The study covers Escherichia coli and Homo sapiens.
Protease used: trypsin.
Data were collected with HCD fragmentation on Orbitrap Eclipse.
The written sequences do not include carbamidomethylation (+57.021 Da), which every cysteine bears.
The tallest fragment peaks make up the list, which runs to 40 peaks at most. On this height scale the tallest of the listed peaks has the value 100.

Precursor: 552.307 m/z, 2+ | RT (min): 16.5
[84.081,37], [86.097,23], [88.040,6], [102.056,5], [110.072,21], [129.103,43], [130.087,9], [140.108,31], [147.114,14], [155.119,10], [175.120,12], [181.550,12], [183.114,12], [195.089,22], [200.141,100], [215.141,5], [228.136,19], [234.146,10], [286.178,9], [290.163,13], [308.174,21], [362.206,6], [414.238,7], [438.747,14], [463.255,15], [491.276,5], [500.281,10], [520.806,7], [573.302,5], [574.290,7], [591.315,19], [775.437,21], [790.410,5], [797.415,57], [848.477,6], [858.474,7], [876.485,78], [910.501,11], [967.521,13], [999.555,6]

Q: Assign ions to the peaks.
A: [(147.11, "y1"), (234.15, "y2"), (362.21, "y3"), (463.26, "y4"), (591.32, "y5"), (775.44, "y6"), (876.49, "y7"), (438.75, "y7++"), (228.14, "b2"), (129.10, "y1-H2O"), (130.09, "y1-NH3"), (573.30, "y5-H2O"), (574.29, "y5-NH3"), (858.47, "y7-H2O"), (200.14, "a2"), (215.14, "int. IT"), (286.18, "int. TK(prop)"), (414.24, "int. TK(prop)Q"), (84.08, "Imm-K-NH3"), (86.10, "Imm-L/I")]

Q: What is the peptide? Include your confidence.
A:
  NITK(prop)QTQSK | 90%

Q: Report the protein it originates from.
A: Insulin-like growth factor 2 mRNA-binding protein 1 (IGF2BP1, Q9NZI8, Homo sapiens), residues 220 to 228 (not unique: other genes encoding it, 1).